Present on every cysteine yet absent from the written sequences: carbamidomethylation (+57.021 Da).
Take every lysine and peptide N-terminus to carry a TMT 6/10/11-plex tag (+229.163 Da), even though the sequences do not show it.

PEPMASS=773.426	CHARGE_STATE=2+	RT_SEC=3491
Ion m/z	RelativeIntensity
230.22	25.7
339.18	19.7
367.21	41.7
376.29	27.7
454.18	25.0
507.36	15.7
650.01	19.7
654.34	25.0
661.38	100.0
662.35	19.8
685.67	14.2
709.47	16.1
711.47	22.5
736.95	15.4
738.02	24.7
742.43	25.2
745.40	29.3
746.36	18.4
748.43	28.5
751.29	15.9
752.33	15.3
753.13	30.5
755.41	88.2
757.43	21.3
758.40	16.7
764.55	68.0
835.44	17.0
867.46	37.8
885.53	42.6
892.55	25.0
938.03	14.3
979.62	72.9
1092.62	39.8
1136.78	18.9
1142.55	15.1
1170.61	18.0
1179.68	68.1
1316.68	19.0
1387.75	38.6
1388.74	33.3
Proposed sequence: HSLSGSSPGMK
Confidence in the match: 99%
Competing matches: none
Matched intensity: 59% | Neutral mass: 1544.837 Da | Residues whose order the peaks leave open: P8-G9
Annotated peaks:
339.18  a1
367.21  b1
376.29  y1
454.18  b2
507.36  y2
654.34  b4
661.38  y4
662.35  y4 isotope
711.47  b5
748.43  y5
764.55  p-H2O 2+
835.44  y6
867.46  b7-H2O
885.53  b7
892.55  y7
979.62  y8
1092.62  y9
1142.55  a10
1170.61  b10
1179.68  y10

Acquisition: Sample organism: Homo sapiens. The protein sample was treated with trypsin for digestion. MS/MS on Orbitrap Fusion, fragmentation by CID. Low-resolution MS/MS; allow 0.5 m/z on fragment masses.